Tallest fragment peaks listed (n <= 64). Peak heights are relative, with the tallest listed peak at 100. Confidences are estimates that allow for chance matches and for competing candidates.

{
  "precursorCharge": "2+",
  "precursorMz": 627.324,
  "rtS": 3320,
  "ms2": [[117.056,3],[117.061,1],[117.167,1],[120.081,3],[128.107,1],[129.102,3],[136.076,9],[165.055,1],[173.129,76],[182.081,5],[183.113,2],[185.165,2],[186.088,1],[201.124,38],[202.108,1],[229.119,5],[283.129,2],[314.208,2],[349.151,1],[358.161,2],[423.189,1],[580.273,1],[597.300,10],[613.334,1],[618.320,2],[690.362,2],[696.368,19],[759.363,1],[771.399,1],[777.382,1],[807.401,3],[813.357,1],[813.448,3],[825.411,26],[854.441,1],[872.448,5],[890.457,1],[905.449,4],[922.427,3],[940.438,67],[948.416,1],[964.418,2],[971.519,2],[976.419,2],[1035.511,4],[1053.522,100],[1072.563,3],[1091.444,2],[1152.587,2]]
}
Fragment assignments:
* 136.076 = imm Y
* 173.129 = a2
* 182.081 = y1
* 183.113 = b2-H2O
* 201.124 = b2
* 229.119 = internal ID
* 283.129 = y2
* 314.208 = b3
* 358.161 = internal IDE
* 423.189 = y4-H2O
* 580.273 = y5-NH3
* 597.300 = y5
* 618.320 = parent-H2O 2+
* 696.368 = y6
* 807.401 = y7-H2O
* 813.448 = b7
* 825.411 = y7
* 922.427 = y8-H2O
* 940.438 = y8
* 971.519 = b9
* 1035.511 = y9-H2O
* 1053.522 = y9
* 1072.563 = b10
* 1152.587 = y10
Candidate: TVIDEVRTGTY (0.99)
Modifications: none
Monoisotopic mass: 1252.6299 Da
Bond coverage: 9 of 10
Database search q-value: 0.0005
Neutral mass: 1252.633 Da

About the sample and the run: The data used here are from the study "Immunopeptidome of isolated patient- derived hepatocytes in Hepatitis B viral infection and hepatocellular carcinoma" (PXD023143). organism=Homo sapiens. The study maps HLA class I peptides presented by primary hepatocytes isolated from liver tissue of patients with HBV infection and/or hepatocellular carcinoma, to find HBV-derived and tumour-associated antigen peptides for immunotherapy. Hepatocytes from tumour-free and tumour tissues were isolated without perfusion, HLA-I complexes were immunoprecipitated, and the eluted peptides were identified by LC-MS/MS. Sample conditions: extract: HLA-I bound peptides (immunoprecipitation). Protease treatment was omitted before the peptides were measured. Acquired on Orbitrap Fusion Lumos with HCD.